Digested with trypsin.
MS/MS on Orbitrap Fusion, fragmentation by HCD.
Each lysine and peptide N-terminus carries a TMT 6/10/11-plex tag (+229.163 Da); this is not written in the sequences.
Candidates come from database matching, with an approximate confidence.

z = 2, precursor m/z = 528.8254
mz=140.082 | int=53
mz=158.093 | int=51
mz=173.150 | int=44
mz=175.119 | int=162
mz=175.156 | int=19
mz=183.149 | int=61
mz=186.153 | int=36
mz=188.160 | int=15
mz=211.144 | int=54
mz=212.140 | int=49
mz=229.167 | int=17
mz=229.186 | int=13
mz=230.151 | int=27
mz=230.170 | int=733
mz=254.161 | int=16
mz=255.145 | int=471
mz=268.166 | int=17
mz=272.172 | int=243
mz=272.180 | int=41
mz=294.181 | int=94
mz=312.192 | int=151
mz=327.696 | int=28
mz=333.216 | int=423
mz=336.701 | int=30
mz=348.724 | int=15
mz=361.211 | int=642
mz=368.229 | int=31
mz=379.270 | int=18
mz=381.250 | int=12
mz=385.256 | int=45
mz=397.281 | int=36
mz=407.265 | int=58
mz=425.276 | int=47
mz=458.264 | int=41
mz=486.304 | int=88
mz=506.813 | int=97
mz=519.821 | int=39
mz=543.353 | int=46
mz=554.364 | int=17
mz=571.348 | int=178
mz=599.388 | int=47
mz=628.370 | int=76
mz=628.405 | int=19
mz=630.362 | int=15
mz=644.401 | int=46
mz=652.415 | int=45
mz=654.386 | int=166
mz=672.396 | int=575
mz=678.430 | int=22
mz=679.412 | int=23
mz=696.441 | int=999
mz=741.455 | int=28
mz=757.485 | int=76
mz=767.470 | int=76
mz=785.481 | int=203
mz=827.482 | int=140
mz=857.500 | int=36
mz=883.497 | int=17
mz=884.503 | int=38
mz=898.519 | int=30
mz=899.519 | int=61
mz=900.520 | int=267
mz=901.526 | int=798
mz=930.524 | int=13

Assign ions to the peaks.
y1-NH3	158.093
y1	175.119
PI-CO internal	183.149
PI internal	211.144
intact tag	230.170
y2-H2O	254.161
y2-NH3	255.145
y2	272.172
PIT-H2O internal	294.181
PIT internal	312.192
a1	333.216
y6++	348.724
b1	361.211
y3-NH3	368.229
y3	385.256
PITI internal	425.276
b2	458.264
y4	486.304
parent-H2O++	519.821
a3	543.353
b3	571.348
y5	599.388
a4	644.401
b4-H2O	654.386
b4	672.396
y6-H2O	678.430
y6-NH3	679.412
y6	696.441
a5	757.485
b5-H2O	767.470
b5	785.481

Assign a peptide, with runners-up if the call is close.
  MPITIPR: confident, 99%

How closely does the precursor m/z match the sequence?
The error is -0.2 ppm, given a calculated m/z of 528.8255.

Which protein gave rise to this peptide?
Phenoloxidase 2 (PPO2, Q9V521), residues 176 to 182.

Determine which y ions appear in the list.
y1, y2, y3, y4, y5 and y6.